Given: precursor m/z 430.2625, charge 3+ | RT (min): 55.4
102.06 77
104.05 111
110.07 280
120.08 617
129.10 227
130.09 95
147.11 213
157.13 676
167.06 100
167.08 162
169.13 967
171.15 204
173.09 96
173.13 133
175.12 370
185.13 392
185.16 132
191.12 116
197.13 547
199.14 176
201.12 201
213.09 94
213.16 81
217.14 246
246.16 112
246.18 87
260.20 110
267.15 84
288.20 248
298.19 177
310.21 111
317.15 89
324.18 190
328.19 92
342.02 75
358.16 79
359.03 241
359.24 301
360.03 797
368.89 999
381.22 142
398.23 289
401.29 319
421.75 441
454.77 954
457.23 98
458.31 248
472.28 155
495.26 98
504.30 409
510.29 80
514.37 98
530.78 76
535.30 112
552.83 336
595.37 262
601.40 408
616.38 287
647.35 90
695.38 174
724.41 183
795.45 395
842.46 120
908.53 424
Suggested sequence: LAPVLAEHVLAR
Assignment confidence: high
Lower-ranked matches: none found
Mods: none; Molecular formula: C59H101N17O15; Monoisotopic mass: 1287.7663 Da; Matched intensity: 44%; Bond coverage: 10 of 11; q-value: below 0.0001; From protein: Putative NAD(P)H nitroreductase (Pden_2175, A1B423); Residues: 65-76; Taxon: Paracoccus denitrificans; Measured neutral mass: 1287.766 Da
Peak identities:
- E immonium, 102.06
- H immonium, 110.07
- a2, 157.13
- y1, 175.12
- b2, 185.13
- y2, 246.16
- y5^2+, 298.19
- internal PVL, 310.21
- y3, 359.24
- y10^3+, 368.89
- y7^2+, 398.23
- y8^2+, 454.77
- y4, 458.31
- y9^2+, 504.30
- internal PVLAE, 510.29
- y10^2+, 552.83
- y5, 595.37
- internal PVLAEH, 647.35
- y6, 724.41
- y7, 795.45
- y8, 908.53

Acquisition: The biological material was derived from Paracoccus denitrificans SD1. The sample: material: cells. The proteins were cleaved with trypsin. The fragmentation method was HCD, and the measurements were made on Orbitrap Exploris 480.